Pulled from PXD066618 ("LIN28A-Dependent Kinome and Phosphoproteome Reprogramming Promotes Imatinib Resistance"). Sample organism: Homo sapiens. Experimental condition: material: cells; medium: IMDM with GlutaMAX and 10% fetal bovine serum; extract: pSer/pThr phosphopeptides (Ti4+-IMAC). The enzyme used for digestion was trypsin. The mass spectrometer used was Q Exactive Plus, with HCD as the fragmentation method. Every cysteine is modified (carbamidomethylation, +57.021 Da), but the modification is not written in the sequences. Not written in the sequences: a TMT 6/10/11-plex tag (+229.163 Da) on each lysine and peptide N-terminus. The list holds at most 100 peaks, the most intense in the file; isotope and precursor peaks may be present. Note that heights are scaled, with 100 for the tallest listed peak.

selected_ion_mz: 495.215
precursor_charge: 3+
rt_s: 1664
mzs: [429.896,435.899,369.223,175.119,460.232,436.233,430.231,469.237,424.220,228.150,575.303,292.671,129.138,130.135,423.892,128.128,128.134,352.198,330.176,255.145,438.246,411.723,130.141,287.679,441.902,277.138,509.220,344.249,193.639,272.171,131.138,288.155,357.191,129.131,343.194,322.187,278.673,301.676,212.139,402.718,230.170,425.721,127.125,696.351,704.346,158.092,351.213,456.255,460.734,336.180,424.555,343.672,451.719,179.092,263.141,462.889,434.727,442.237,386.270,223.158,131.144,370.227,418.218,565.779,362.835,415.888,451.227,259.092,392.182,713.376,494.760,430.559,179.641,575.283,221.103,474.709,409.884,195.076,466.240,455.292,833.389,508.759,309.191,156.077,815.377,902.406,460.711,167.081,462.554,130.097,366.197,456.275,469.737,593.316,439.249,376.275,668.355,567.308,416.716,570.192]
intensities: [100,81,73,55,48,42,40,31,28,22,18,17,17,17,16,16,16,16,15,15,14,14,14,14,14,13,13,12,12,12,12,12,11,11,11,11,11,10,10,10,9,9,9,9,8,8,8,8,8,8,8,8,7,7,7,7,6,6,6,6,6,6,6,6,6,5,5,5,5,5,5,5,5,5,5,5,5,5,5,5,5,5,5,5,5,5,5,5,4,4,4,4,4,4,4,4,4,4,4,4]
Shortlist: {"RS(ph)EEHS(ph)PPR": 0.99}
PTMs: phosphorylation on S2 and phosphorylation on S6
Bonds covered: 6 of 8
Protein: RNA-binding protein 12B (RBM12B, Q8IXT5)
Residues: 249-257
Species: Homo sapiens
Neutral mass: 1482.623 Da
Fragment matches:
reporter ion	127.125
reporter ion	128.128
reporter ion	128.134
reporter ion	129.131
reporter ion	129.138
reporter ion	130.135
reporter ion	130.141
reporter ion	131.138
reporter ion	131.144
y1-NH3	158.092
y1	175.119
b1++	193.639
b2-H3PO4++	228.150
tag ion	230.170
y2-NH3	255.145
y2	272.171
b2++	277.138
y5-H3PO4++	288.155
b3-H3PO4++	292.671
y3-H2O	351.213
y3-NH3	352.198
b4-H3PO4++	357.191
y3	369.223
y3 13C	370.227
b1	386.270
b5-H3PO4++	425.721
y4-H3PO4	438.246
y4-H3PO4 13C	439.249
b2-H3PO4	455.292
parent-H3PO4+++	462.554
parent-H3PO4+++ 13C	462.889
b5++	474.709
b6-H3PO4++	509.220
y5-H3PO4	575.303
y6-H3PO4	704.346
b4-H3PO4	713.376
y7-H3PO4	833.389